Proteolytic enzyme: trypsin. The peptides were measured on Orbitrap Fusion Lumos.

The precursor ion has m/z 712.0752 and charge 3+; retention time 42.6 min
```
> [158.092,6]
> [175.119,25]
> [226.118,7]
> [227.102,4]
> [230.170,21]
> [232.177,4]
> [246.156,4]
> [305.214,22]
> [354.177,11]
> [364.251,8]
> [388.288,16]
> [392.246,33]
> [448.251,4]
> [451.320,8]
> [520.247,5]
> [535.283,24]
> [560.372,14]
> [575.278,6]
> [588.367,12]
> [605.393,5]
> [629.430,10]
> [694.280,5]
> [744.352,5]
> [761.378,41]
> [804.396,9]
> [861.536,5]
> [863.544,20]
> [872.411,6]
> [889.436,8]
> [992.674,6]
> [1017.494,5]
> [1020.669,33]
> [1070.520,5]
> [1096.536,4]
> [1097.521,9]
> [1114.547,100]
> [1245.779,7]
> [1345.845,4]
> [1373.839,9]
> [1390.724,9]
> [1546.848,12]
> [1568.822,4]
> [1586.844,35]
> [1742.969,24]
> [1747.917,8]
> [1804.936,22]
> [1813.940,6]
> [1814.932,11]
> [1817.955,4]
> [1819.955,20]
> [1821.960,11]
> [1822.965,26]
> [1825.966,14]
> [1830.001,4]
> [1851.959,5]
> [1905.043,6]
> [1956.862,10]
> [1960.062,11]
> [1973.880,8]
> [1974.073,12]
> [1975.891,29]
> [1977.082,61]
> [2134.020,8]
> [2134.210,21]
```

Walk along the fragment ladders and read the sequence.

A neutral mass of 2133.204 Da follows from the precursor at m/z 712.0752 with charge 3+.

y ladder, starting at 19.018 for water plus a proton, read from the C-terminus:
y1 175.119: +156.101 = R
y2 246.156: +71.037 = A
y4 448.251: +202.095 = perhaps A + M, or T + T (order unknown)
y5 535.283: +87.032 = S
y7 761.378: +226.095 = perhaps E + P (order unknown)
y8 889.436: +128.058 = Q
y9 1017.494: +128.058 = Q
y10 1114.547: +97.053 = P
y11 1546.848: +432.301 = K(+304.21)
y13 1742.969: +196.121 = perhaps P + V (order unknown)
From: last y ion; to: whole peptide (MH+); difference: 391.24 = S with the terminal +304.21

b ladder (N-terminus first), start = proton (1.007):
b1 392.246: +391.239 = S with the terminal +304.21
b3 588.367: +196.121 = perhaps P + V (order unknown)
b4 1020.669: +432.302 = K(+304.21)
b6 1245.779: +225.110 = perhaps P + Q (order unknown)
b7 1373.839: +128.060 = Q

Partial sequence: [TMTpro]-S<gap 196.121>K[TMTpro]PQQ<gap 226.095>S<gap 202.095>AR.

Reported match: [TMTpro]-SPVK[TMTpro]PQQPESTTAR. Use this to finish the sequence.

PV weighs 196.121, for the gap of 196.121.
PE weighs 226.095, for the gap of 226.095.
TT weighs 202.095, for the gap of 202.095.
The peptide's calculated mass is 2133.204 Da.

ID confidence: 99%
Annotated peaks: y10 (1114.547); y7 (761.378); b1 (392.246); b4 (1020.669); y1 (175.119); y13 (1742.969); y5 (535.283); whole tag (305.214); p (2134.210); a3 (560.372); b3 (588.367); y11 (1546.848); int(PQQ) (354.177); int(PVK[TMTpro]) (629.430); b7 (1373.839); y10-NH3 (1097.521); y8 (889.436); a1 (364.251); int(PQ) (226.118); b6 (1245.779); y1-NH3 (158.092); a4 (992.674); y8-NH3 (872.411); y7-NH3 (744.352); y9 (1017.494); y10-H2O (1096.536); int(PE) (227.102); a7 (1345.845); y2 (246.156); y4 (448.251)